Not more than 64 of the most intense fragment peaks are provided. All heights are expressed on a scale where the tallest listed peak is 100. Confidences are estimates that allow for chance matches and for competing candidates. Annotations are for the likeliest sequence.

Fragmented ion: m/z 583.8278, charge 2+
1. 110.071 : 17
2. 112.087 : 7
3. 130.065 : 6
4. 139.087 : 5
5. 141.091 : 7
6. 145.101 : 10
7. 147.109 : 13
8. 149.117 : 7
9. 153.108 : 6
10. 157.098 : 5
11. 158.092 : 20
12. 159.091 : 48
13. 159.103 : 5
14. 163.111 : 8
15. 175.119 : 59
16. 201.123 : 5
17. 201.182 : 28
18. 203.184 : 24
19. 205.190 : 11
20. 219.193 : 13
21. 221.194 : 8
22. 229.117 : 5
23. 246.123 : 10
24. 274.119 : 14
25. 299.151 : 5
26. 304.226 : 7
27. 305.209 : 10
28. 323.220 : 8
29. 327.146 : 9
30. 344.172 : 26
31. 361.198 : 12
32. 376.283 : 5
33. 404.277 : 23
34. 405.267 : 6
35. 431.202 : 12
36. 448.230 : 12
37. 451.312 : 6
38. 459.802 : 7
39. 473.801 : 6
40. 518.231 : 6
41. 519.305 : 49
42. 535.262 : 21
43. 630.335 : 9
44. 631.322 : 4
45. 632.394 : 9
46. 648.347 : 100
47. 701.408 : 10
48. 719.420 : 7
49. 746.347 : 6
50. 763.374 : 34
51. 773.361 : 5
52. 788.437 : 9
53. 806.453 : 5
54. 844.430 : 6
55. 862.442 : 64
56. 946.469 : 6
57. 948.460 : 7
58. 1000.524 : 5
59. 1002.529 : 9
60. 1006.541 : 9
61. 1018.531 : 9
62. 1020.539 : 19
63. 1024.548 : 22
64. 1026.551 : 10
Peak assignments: y1 +R at 175.119, y2 +W at 361.198, y3 +S at 448.230, y4 +S at 535.262, y5 +L at 648.347, y6 +D at 763.374, b1 +[iTRAQ8plex]-V at 404.277, b2 +D at 519.305, b3 +L at 632.394, b4 +S at 719.420, b5 +S at 806.453, y1-NH3 at 158.092, y2-NH3 at 344.172, y3-NH3 at 431.202, y4-NH3 at 518.231, y5-H2O at 630.335, y5-NH3 at 631.322, y6-NH3 at 746.347, b4-H2O at 701.408, b5-H2O at 788.437, a1 at 376.283, int(LS) at 201.123, int(DL) at 229.117, int(SW-CO) at 246.123, int(SW) at 274.119, imm R-NH3 at 112.087, imm W at 159.091
Best candidate: [iTRAQ8plex]-VDLSSWR
How sure: 0.99
Runners-up: none in contention
Modifications: an iTRAQ 8-plex tag on the N-terminus; Elemental formula: C45[13C]7H83N14[15N]O15; Theoretical neutral mass: 1165.6398 Da; Bonds covered: 6 of 6; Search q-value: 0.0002; Organism: Capra hircus; Measured neutral mass: 1165.641 Da

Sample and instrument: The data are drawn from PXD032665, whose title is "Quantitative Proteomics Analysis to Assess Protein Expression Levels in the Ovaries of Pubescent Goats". Sample source (organism): Capra hircus. Experimental condition: strain: Anhui white goat; material: ovary; itraq mix: prepubertal and pubertal ovaries. The digest was prepared with trypsin. What were the spectra measured on? Q Exactive HF.